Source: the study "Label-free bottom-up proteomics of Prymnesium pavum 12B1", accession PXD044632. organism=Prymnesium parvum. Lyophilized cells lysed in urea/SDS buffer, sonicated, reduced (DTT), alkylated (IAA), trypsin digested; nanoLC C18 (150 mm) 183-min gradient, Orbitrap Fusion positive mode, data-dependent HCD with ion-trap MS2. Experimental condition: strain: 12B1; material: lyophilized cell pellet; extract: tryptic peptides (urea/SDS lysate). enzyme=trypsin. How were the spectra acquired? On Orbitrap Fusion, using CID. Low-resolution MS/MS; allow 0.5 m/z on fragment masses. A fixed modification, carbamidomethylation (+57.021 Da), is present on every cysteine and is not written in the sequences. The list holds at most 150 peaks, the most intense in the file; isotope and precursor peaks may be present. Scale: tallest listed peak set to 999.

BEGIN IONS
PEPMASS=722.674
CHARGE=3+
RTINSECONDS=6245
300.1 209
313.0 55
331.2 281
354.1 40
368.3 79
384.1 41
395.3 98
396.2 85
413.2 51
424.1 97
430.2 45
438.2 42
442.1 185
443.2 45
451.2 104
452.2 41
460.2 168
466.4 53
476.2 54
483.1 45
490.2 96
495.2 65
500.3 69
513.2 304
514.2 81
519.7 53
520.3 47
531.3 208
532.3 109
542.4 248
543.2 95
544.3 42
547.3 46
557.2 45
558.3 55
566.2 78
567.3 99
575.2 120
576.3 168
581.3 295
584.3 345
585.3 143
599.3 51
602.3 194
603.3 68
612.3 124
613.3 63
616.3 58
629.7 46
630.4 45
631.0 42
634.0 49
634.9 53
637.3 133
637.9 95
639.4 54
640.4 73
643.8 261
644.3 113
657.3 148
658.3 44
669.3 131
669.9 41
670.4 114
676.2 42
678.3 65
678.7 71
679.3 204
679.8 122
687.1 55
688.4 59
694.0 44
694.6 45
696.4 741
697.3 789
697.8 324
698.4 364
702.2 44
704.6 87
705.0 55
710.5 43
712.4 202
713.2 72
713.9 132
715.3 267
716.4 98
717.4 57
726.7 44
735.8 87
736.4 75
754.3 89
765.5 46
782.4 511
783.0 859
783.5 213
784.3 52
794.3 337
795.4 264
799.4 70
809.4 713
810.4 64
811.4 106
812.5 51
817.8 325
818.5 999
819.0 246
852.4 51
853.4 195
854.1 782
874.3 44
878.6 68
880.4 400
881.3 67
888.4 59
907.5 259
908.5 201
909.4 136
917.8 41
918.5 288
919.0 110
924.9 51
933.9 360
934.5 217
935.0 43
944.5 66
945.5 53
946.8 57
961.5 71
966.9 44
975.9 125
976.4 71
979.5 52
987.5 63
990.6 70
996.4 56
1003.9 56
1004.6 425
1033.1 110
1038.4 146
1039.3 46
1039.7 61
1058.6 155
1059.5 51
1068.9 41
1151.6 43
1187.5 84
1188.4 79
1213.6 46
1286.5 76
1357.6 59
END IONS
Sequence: DALPDSIVCTDVALDPYSSK (0.90); alternatively TGGDEAALGGANLMLHDFGYR with an M+1 precursor (0.05)
Different peptides fit this precursor.
Mods: only the fixed ones
Elemental formula: C93H148N22O35S
Explained intensity: 20%
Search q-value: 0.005
From protein: Delta-aminolevulinic acid dehydratase (AB1Y20_021214, A0AB34JJ04)
Taxon: Prymnesium parvum
Stretches of unproven order: D1-L3, P4-S6, C9-D11, P16-K20
Ions assigned for the first candidate: b3 (300.1); y9^2+ (490.2); y5 (581.3); b6 (599.3); b12^2+ (643.8); b13^2+ or y6-NH3 (679.3); y6 (696.4); b7 (712.4); b7 isotope (713.2); b14^2+ (735.8); y7 (809.4); y7 isotope (810.4); b8 (811.4); b8 isotope (812.5); y8 (880.4); y8 isotope (881.3); y17^2+ (933.9); y9 (979.5); b11 (1187.5); b11 isotope (1188.4); b12 (1286.5); b13 (1357.6)